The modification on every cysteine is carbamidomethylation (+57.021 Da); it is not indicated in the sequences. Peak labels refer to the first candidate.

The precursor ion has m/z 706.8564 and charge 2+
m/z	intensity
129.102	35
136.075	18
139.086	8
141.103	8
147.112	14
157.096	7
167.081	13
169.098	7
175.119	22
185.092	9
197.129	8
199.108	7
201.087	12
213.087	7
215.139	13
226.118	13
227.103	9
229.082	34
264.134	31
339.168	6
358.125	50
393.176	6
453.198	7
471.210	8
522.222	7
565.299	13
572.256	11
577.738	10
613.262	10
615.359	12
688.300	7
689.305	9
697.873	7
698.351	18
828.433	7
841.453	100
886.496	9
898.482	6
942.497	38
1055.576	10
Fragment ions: 175.119: y1 +R; 615.359: y6; 841.453: y8 +PE; 942.497: y9 +T; 1055.576: y10 +L; 229.082: b2 +(+27.99)-EA; 358.125: b3 +E; 471.210: b4 +L; 572.256: b5 +T; 453.198: b4-H2O; 201.087: a2; 698.351: parent-NH3++; 197.129: LT-H2O internal; 199.108: TP internal; 215.139: LT internal; 227.103: PE internal
Ranked matches: {"(+27.99)-EAELTPENIAAAR": "probable, 85%"}
Modifications: formylation on the N-terminus
Intensity explained: 57%
Protein: Microtubule-associated protein 1A (Map1a, Q9QYR6)

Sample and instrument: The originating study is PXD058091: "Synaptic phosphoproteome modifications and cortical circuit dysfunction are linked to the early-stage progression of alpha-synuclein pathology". Species: Mus musculus. Cortex homogenized in ammonium bicarbonate with inhibitors, acetone precipitated, reduced/alkylated (iodoethanol), barocycler trypsin digestion, C18 desalting, PolyMAC phosphopeptide enrichment; nanoLC C18 160-min gradient, Orbitrap Fusion Lumos DDA HCD. Experimental condition: strain: C57; material: sensorimotor cortex homogenate; treatment: monomeric alpha-synuclein (control); time: 3 months post-injection; extract: phosphopeptide enrichment (PolyMAC). The protease used was trypsin. How were the spectra acquired? On Orbitrap Fusion Lumos, using HCD.